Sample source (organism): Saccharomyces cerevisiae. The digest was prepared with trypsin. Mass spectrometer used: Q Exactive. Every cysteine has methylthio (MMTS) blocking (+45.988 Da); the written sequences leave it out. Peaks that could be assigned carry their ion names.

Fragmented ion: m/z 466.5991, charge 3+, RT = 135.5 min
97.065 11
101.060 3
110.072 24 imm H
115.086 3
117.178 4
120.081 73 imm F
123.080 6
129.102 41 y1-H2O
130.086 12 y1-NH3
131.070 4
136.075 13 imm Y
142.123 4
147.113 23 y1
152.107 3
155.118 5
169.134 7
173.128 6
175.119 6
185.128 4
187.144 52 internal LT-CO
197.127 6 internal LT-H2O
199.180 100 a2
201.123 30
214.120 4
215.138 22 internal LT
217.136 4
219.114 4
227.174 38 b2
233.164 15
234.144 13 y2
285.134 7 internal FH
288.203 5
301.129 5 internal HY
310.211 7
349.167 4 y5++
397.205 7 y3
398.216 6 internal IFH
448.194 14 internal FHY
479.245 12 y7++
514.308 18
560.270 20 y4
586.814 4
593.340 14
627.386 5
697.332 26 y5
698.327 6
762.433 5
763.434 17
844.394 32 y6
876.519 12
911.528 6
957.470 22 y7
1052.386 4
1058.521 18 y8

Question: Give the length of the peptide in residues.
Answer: Residue count: 11.

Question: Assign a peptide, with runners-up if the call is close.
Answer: ILLTIFHYYSK
ID confidence: high
Next best: nothing close

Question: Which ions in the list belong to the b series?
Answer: b2.